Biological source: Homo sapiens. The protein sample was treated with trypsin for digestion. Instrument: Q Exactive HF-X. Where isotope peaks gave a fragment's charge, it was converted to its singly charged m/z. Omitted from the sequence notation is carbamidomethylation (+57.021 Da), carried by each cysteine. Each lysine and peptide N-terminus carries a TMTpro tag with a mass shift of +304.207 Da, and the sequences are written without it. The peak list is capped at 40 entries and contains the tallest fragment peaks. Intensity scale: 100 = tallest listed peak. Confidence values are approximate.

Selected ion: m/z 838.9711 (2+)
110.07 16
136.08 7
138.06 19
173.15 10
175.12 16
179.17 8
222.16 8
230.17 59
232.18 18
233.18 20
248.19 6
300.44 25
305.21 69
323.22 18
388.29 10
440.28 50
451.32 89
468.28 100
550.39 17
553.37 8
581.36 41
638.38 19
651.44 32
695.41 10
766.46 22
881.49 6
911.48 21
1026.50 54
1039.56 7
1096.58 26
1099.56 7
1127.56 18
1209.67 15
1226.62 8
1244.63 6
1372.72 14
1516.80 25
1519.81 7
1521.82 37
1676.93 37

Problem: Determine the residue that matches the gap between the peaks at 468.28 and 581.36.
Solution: Difference 113.08, in line with leucine or isoleucine (L/I) (residue mass 113.08).

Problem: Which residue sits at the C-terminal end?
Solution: Lysine, i.e. K.

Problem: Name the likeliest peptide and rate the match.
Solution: YLGGTDDTVK
Certainty: 99%

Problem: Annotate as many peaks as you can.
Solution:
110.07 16 unassigned
136.08 7 Y immonium
138.06 19 unassigned
173.15 10 unassigned
175.12 16 unassigned
179.17 8 unassigned
222.16 8 unassigned
230.17 59 unassigned
232.18 18 unassigned
233.18 20 unassigned
248.19 6 unassigned
300.44 25 unassigned
305.21 69 tag ion
323.22 18 unassigned
388.29 10 unassigned
440.28 50 a1
451.32 89 y1
468.28 100 b1
550.39 17 y2
553.37 8 a2
581.36 41 b2
638.38 19 b3
651.44 32 y3
695.41 10 b4
766.46 22 y4
881.49 6 y5
911.48 21 b6
1026.50 54 b7
1039.56 7 y7
1096.58 26 y8
1099.56 7 a8
1127.56 18 b8
1209.67 15 y9
1226.62 8 b9
1244.63 6 unassigned
1372.72 14 unassigned
1516.80 25 unassigned
1519.81 7 unassigned
1521.82 37 unassigned
1676.93 37 p